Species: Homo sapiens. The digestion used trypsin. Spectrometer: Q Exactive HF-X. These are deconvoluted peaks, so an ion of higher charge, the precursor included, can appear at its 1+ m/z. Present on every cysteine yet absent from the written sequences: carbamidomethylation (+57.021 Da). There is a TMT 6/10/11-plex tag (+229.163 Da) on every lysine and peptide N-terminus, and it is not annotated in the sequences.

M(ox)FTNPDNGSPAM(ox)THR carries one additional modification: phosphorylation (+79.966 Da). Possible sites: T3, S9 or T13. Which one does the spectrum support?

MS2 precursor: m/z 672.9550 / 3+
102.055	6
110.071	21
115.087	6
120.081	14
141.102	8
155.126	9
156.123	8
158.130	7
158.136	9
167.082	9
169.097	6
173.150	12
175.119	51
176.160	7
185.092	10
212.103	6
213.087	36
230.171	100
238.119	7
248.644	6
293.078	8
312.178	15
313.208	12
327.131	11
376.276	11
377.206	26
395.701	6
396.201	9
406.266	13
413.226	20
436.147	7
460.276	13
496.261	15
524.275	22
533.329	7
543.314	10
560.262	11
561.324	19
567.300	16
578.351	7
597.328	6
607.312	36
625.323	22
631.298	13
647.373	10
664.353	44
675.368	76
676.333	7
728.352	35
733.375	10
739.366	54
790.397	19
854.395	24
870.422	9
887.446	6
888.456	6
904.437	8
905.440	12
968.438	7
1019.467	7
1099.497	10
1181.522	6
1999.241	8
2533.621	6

S9 is the modified position, so the peptide reads M(ox)FTNPDNGS(ph)PAM(ox)THR. When tested against y3 at 413.226, y5 at 631.298 and y6 at 728.352, the placement at S9 holds and the placement at T13 does not. It is S9, and not T3, that fits b3 at 625.323 and b4 at 739.366.

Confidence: almost certain, 99%
Identified fragments:
175.119 y1
312.178 y2
413.226 y3
560.262 y4
631.298 y5
728.352 y6
377.206 b1
524.275 b2
625.323 b3
739.366 b4
396.201 y3-NH3
496.261 y4-CH4SO
567.300 y5-CH4SO
664.353 y6-CH4SO
854.395 y8-H3PO4
968.438 y9-H3PO4
460.276 b2-CH4SO
561.324 b3-CH4SO
607.312 b3-H2O
675.368 b4-CH4SO
887.446 b6-CH4SO
597.328 a3
327.131 internal NPD
110.071 Imm-H
120.081 Imm-F
230.171 tag ion
888.456 b6-CH4SO M+1